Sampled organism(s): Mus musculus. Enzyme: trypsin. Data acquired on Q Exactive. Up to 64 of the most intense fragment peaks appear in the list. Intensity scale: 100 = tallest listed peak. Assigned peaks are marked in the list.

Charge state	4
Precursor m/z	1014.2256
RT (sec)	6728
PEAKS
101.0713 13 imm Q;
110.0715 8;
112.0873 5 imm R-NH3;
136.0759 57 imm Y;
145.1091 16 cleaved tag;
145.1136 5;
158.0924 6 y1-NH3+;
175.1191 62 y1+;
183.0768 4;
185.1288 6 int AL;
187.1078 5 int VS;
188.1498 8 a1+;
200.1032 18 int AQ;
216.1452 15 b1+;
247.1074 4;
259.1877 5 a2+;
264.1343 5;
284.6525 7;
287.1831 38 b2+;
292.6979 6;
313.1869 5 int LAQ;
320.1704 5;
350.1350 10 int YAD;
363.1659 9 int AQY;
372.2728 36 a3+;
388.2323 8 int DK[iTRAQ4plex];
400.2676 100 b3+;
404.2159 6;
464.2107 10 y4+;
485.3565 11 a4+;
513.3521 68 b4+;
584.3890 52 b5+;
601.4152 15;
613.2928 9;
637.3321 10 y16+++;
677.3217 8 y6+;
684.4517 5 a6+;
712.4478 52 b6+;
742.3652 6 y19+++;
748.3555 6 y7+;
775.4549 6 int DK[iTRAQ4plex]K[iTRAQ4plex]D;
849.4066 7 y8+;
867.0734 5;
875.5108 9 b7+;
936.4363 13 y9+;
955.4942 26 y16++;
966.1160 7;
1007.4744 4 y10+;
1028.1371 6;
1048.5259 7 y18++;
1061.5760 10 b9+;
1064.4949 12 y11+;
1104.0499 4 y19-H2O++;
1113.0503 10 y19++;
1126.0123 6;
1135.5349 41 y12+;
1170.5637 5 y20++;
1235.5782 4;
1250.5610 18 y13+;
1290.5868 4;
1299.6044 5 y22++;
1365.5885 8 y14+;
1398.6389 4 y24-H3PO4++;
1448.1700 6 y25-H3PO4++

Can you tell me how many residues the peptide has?
Peptide length = 34 residues.

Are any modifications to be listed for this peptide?
Yes. To be listed: an iTRAQ 4-plex tag on the N-terminus, phosphorylation on T11, an iTRAQ 4-plex tag on K19 and an iTRAQ 4-plex tag on K20.

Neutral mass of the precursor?
Mass (neutral) 4052.873 Da, computed as (m/z − 1.00728) × 4.

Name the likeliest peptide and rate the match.
[iTRAQ4plex]-AALLAQYADVT[Phospho]DEEDEADK[iTRAQ4plex]K[iTRAQ4plex]DDAGASTANVSSDR
Posterior probability: 0.99
Not ruled out: nothing close

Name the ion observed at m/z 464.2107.
The annotation at m/z 464.2107 is y4+, which stands for the last 4 residues (SSDR), charge 1+.

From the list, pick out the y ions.
y1, y4, y6, y7, y8, y9, y10, y11, y12, y13, y14, y16, y18, y19, y20 and y22.

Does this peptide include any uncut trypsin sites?
The missed-cleavage count is 2, with no cut after K19 and K20.

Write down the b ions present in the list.
b1, b2, b3, b4, b5, b6, b7 and b9.